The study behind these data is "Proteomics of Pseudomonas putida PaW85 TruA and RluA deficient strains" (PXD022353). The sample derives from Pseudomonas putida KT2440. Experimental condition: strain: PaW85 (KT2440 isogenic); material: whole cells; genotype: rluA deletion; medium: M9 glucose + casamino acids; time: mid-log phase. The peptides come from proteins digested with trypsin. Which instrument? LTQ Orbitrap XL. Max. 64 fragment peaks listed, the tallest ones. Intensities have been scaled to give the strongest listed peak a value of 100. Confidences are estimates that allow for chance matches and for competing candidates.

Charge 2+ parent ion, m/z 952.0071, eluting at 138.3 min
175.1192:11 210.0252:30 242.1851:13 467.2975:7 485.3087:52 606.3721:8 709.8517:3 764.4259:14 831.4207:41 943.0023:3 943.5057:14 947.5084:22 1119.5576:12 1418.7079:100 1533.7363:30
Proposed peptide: LKKDPTTGDGMLLQMVR
Certainty: probable, 90%
Formula: C81H143N23O25S2 | Theoretical neutral mass: 1902.0067 Da | Precursor mass error: -3.7 ppm | Matched intensity: 86% | Cleavages seen: 6 of 16 | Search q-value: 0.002 | Protein: Coenzyme A biosynthesis bifunctional protein CoaBC (dfp, Q88C96) | Residues: 289-305 | Organism: Pseudomonas putida | Observed mass: 1902.000 Da
Peak labels:
  175.1192 y_1
  947.5084 y_8
  1119.5576 y_10
  1418.7079 y_13
  709.8517 y_13++
  1533.7363 y_14
  831.4207 y_15++
  242.1851 b_2
  485.3087 b_4
  467.2975 b_4-H2O
  943.0023 p-H2O++
  943.5057 p-NH3++